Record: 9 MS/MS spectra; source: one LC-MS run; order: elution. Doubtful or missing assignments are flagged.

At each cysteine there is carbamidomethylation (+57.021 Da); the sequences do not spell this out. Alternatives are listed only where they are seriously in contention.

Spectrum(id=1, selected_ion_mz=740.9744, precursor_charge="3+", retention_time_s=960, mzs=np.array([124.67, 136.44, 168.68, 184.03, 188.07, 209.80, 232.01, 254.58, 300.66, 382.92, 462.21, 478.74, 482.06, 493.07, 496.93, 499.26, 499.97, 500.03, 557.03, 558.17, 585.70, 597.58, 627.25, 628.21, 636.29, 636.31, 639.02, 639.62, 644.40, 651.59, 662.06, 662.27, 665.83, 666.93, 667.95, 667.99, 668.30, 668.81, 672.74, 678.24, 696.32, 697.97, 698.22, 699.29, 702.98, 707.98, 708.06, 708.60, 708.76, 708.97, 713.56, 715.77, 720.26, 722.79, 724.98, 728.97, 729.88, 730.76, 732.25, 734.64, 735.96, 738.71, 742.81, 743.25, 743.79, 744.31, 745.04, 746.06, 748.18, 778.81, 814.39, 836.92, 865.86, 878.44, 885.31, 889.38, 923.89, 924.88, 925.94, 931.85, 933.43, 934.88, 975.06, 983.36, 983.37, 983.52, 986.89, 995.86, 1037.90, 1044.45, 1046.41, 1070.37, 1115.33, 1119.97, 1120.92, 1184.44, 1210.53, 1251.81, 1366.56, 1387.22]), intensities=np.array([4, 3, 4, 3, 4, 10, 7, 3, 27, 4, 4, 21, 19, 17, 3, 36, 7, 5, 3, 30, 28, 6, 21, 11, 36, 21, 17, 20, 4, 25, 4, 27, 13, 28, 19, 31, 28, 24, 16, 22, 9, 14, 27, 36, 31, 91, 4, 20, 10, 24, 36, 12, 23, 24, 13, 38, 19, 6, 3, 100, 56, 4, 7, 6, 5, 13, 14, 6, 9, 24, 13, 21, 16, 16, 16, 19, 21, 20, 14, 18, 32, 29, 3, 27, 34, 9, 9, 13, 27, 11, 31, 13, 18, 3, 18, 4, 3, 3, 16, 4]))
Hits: no confident match
Neutral mass: 2219.901 Da

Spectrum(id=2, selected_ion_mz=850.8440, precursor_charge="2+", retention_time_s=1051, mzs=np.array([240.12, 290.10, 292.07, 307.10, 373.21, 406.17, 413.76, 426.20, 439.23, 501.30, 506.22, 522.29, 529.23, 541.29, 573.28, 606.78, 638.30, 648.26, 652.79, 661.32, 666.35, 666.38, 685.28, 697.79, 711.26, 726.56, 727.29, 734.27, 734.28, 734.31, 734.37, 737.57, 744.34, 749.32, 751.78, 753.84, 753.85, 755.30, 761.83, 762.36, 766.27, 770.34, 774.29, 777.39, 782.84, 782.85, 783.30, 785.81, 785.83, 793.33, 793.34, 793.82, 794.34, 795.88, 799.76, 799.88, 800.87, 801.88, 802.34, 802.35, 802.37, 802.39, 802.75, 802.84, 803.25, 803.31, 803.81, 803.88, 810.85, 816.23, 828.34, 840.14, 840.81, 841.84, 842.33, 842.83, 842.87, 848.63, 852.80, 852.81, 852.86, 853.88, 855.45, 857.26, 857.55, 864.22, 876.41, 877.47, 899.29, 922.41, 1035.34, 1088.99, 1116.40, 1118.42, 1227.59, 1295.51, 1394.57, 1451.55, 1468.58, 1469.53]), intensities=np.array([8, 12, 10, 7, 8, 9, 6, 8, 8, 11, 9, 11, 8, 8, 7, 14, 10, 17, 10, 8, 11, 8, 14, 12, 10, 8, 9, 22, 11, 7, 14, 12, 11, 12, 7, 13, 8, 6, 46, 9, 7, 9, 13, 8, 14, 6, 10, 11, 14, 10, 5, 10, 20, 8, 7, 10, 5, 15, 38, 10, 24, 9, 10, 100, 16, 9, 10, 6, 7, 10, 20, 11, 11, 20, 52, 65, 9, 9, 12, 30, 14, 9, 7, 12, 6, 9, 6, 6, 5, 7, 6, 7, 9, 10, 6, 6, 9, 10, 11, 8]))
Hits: none found
Neutral mass: 1699.673 Da

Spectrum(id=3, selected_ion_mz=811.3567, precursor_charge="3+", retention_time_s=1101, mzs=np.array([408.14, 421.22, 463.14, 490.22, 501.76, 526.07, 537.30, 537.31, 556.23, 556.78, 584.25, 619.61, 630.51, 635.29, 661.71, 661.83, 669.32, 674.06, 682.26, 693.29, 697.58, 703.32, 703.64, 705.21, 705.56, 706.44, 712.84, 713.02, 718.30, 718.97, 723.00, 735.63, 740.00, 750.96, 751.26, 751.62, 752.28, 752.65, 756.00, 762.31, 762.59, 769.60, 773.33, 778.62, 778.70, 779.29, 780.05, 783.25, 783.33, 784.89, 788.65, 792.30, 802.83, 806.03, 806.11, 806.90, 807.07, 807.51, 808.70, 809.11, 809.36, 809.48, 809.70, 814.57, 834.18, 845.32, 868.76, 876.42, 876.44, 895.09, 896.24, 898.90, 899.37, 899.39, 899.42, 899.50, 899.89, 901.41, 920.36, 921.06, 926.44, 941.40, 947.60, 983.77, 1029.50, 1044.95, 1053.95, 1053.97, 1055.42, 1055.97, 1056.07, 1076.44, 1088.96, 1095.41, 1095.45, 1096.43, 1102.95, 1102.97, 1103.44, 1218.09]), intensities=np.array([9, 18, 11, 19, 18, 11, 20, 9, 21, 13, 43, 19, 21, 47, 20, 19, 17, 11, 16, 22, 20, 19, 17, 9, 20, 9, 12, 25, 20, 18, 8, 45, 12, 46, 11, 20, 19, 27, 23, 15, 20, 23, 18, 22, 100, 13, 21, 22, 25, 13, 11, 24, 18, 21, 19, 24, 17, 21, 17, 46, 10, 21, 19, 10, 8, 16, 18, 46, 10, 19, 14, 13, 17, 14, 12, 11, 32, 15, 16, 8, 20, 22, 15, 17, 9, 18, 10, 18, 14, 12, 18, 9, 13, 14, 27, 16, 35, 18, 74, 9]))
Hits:
* VKPET(ph)PPRQSHSGSIS(ph)PY(ph)PK (prob. 0.40)
* VKPET(ph)PPRQSHSGS(ph)ISPY(ph)PK (prob. 0.05)
These differ only in where the modification sits.
Neutral mass: 2431.048 Da
Fragment ions (best match):
* 584.25 = y(4)
* 751.26 = y(5)
* 1095.41 = y(9)
* 899.39 = y(15)++
* 1102.95 = y(18)++
* 635.29 = b(5)
* 669.32 = b(11)++
* 712.84 = b(12)++
* 1053.95 = y(18)-H3PO4++
* 537.31 = b(5)-H3PO4
* 778.70 = prec-H3PO4+++
* 1103.44 = y(18)++ isotope

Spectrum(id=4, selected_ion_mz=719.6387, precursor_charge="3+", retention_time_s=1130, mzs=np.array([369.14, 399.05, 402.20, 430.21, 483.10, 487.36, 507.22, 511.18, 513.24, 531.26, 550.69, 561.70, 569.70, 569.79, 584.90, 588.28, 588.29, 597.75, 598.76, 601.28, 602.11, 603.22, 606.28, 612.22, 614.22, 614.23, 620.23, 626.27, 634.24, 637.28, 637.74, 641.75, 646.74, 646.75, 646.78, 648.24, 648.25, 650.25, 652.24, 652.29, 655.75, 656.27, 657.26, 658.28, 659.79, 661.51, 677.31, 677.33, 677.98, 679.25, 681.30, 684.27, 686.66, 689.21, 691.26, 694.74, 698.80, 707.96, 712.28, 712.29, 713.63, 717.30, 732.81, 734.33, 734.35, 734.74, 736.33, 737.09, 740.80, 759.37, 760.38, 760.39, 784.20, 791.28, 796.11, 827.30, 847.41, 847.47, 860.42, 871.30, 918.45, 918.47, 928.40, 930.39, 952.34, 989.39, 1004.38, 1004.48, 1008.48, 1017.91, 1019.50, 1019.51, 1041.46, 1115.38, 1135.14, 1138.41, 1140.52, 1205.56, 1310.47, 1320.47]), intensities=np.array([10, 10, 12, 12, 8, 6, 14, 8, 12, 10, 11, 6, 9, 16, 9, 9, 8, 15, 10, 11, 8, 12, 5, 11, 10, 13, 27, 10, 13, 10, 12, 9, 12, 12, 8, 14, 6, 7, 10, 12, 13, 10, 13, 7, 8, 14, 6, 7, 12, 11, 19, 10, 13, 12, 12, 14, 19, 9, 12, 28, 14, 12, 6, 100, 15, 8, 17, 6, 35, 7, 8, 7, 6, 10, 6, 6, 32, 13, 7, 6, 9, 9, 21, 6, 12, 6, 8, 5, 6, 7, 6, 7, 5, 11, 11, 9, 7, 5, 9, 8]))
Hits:
* TGRDTPEN(deam)GET(ph)AIGAENSEK (prob. 0.90)
Bond coverage: 7 of 19 | Source protein: Formin-binding protein 4 (FNBP4, Q8N3X1) | Neutral mass: 2155.894 Da
Fragment ions:
* 606.28 = y(5)
* 677.31 = y(6)
* 734.33 = y(7)
* 847.41 = y(8)
* 918.45 = y(9)
* 430.21 = b(4)
* 531.26 = b(5)
* 620.23 = b(11)++
* 1310.47 = b(12)
* 655.75 = b(12)++
* 712.29 = b(13)++
* 740.80 = b(14)++
* 717.30 = y(7)-NH3
* 513.24 = b(5)-H2O
* 646.74 = b(12)-H2O++
* 713.63 = prec-H2O+++

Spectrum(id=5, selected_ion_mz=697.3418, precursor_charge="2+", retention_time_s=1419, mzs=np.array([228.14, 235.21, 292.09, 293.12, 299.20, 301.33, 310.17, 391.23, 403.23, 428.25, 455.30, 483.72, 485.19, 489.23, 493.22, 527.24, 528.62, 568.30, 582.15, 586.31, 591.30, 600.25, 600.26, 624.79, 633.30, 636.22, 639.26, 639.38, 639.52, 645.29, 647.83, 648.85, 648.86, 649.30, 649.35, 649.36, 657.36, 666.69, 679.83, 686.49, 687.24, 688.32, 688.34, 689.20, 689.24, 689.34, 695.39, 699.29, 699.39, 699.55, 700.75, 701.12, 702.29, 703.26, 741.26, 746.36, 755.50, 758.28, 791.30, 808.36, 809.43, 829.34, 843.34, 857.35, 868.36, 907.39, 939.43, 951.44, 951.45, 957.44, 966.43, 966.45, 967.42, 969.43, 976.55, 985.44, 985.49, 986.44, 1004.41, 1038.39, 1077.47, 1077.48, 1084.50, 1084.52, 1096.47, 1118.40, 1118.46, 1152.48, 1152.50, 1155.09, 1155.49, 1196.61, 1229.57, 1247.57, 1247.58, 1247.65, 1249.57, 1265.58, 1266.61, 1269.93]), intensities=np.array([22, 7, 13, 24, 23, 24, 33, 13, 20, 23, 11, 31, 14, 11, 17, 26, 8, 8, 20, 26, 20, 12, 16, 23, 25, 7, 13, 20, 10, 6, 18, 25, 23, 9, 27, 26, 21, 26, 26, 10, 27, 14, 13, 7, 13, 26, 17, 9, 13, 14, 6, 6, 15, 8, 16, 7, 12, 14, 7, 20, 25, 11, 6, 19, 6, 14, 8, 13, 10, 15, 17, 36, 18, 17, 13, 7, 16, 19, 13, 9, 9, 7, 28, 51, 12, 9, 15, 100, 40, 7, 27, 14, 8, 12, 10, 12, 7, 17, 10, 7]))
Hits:
* KIGEGTY(ph)GVVYK (prob. 0.99)
Bond coverage: 9 of 11 | Neutral mass: 1392.669 Da
Fragment ions:
* 310.17 = y(2)
* 808.36 = y(6)
* 966.43 = y(8)
* 483.72 = y(8)++
* 1152.50 = y(10)
* 1265.58 = y(11)
* 633.30 = y(11)++
* 299.20 = b(3)
* 428.25 = b(4)
* 586.31 = b(6)
* 829.34 = b(7)
* 985.44 = b(9)
* 493.22 = b(9)++
* 1084.50 = b(10)
* 1247.57 = b(11)
* 391.23 = y(3)-H2O
* 1077.47 = y(9)-H2O
* 624.79 = y(11)-NH3++
* 568.30 = b(6)-H2O
* 868.36 = b(8)-H2O
* 967.42 = b(9)-H2O
* 1229.57 = b(11)-H2O
* 957.44 = a(9)
* 688.34 = prec-H2O++

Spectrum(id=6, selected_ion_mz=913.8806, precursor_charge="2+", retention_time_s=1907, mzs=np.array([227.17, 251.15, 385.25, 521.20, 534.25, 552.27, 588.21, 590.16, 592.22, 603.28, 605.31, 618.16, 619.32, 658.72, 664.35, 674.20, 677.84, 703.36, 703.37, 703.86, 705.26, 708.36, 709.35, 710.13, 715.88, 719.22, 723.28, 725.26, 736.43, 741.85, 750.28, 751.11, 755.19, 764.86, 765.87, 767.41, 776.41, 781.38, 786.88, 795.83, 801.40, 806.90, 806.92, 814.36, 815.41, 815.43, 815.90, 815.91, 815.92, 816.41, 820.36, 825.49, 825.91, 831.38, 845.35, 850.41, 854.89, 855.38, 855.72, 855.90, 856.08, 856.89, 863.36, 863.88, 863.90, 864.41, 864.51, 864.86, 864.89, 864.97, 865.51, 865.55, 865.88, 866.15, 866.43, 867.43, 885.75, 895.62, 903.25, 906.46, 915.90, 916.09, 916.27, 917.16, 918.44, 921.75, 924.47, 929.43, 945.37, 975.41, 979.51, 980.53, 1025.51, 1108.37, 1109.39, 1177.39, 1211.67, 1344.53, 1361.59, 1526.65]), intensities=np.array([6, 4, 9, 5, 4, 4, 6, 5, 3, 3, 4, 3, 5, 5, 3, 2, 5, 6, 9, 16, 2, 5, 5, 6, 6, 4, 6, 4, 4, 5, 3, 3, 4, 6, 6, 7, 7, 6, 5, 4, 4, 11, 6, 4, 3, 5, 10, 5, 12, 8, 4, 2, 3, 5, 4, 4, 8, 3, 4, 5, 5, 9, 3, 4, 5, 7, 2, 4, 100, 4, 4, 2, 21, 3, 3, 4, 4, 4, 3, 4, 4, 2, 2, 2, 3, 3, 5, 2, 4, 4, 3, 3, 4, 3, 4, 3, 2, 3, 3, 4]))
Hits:
* S(ph)SS(ph)PVTELASRS(ph)PIR (prob. 0.45)
* S(ph)S(ph)SPVTELASRS(ph)PIR (prob. 0.10)
* SS(ph)S(ph)PVTELASRS(ph)PIR (prob. 0.10)
These differ only in where the modification sits.
Neutral mass: 1825.747 Da
Fragment ions (best match):
* 385.25 = y(3)
* 708.36 = y(5)
* 866.43 = y(7)
* 979.51 = y(8)
* 605.31 = y(10)++
* 703.37 = y(12)++
* 618.16 = b(5)
* 719.22 = b(6)
* 534.25 = y(4)-H2O
* 781.38 = y(14)-H3PO4++
* 750.28 = b(7)-H3PO4
* 863.36 = b(8)-H3PO4
* 1344.53 = b(12)-H3PO4
* 590.16 = a(5)
* 864.89 = prec-H3PO4++

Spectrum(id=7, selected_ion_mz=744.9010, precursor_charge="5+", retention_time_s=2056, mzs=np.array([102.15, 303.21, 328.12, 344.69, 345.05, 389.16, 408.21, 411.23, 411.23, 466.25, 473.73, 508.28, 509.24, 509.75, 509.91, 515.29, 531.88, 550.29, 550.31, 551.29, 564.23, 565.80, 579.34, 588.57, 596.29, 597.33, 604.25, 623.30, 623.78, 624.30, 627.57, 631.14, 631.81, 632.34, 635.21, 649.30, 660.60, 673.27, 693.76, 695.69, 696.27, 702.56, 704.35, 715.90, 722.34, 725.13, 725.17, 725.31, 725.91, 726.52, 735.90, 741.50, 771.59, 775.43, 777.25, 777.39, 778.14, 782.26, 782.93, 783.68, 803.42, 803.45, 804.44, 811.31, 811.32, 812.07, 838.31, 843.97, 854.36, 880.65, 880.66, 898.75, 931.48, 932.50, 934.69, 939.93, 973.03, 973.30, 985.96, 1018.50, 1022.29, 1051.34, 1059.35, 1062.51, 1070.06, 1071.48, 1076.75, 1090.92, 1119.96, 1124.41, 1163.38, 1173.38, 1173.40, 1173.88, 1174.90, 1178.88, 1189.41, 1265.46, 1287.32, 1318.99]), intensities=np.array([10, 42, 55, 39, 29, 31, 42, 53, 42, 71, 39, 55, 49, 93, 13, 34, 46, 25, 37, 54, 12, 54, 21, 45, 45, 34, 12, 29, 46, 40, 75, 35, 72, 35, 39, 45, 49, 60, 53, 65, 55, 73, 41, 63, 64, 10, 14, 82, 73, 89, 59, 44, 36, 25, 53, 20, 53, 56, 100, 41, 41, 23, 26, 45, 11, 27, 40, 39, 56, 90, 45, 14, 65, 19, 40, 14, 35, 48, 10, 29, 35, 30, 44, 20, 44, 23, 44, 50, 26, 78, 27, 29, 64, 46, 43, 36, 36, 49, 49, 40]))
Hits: unknown
Neutral mass: 3719.469 Da

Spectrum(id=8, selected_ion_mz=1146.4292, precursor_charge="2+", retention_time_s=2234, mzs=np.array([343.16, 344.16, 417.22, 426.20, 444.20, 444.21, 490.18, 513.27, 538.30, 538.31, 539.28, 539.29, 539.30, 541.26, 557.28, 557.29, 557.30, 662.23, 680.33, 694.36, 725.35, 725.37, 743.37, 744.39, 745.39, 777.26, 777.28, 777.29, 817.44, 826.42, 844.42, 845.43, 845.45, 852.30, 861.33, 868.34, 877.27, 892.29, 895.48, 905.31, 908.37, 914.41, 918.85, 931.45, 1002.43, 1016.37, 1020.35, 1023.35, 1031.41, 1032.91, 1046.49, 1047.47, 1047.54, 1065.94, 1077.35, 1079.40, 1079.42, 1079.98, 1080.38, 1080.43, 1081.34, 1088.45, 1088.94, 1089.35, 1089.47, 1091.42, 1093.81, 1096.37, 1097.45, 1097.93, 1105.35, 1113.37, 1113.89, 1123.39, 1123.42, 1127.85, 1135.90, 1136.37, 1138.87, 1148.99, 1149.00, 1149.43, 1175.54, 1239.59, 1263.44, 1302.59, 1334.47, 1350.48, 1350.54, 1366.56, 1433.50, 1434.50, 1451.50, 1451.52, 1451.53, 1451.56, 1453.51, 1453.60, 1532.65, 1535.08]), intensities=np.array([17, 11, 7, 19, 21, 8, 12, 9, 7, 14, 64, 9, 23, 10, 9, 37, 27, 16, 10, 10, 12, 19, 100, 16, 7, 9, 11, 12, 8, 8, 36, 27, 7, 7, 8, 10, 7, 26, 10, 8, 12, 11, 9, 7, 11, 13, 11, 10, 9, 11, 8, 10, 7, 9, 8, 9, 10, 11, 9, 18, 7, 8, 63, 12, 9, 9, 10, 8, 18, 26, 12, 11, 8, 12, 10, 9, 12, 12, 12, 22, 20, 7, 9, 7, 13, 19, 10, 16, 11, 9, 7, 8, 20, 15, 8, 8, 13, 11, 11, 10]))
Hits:
* DNLTLWTSDS(ph)AGEECDAAEGA (prob. 0.85)
Bond coverage: 8 of 20 | Source protein: 14-3-3 protein theta (YWHAQ, P27348) | Neutral mass: 2290.844 Da
Fragment ions:
* 1079.40 = y(11)
* 343.16 = b(3)
* 444.21 = b(4)
* 557.29 = b(5)
* 743.37 = b(6)
* 844.42 = b(7)
* 931.45 = b(8)
* 1046.49 = b(9)
* 1263.44 = y(13)-H3PO4
* 1350.48 = y(14)-H3PO4
* 1451.52 = y(15)-H3PO4
* 426.20 = b(4)-H2O
* 539.28 = b(5)-H2O
* 826.42 = b(7)-H2O
* 1097.45 = prec-H3PO4++

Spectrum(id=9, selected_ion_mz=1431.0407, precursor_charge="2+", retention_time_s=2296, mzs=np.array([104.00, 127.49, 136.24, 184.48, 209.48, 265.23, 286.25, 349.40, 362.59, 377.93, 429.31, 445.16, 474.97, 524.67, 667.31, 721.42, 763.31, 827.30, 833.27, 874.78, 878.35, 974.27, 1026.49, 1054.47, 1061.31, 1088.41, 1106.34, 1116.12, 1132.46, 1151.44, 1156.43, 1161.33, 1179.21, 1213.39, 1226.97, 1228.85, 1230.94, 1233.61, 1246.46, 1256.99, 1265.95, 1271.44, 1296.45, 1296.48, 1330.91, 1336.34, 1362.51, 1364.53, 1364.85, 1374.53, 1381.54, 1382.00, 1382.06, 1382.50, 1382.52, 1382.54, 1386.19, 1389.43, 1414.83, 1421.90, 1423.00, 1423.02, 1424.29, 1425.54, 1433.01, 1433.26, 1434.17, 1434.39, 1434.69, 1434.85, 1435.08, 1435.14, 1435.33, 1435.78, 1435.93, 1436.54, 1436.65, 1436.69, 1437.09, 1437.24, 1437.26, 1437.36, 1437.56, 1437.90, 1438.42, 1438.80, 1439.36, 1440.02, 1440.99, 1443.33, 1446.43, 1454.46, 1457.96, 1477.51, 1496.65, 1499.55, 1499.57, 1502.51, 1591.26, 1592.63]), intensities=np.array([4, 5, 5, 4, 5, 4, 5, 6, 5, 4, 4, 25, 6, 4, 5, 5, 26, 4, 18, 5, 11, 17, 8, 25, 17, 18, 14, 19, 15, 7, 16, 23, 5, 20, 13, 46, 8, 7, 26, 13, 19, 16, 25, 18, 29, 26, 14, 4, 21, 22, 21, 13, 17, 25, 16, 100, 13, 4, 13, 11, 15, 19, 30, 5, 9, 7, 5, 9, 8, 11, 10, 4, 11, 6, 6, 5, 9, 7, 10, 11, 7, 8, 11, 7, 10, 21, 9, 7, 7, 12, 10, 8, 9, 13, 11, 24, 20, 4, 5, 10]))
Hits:
* PATPAEDDEDDDIDLFGS(ph)DNEEEDK (prob. 0.80)
Neutral mass: 2860.067 Da
Fragment ions:
* 763.31 = y(6)
* 878.35 = y(7)
* 1362.51 = y(11)
* 1477.51 = y(12)
* 1296.48 = y(22)++
* 1382.52 = y(24)++
* 1156.43 = b(11)
* 1271.44 = b(12)
* 1499.57 = b(14)
* 1151.44 = y(10)-H3PO4
* 1382.06 = prec-H3PO4++

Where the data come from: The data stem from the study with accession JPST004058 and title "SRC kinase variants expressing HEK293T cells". The sample derives from Homo sapiens. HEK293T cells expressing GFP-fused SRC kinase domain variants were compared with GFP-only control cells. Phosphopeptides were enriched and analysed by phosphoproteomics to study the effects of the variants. Recorded for this sample: strain: HEK293T; material: cell lysate; extract: TiO2 phosphopeptide enrichment. Cleavage enzyme: trypsin.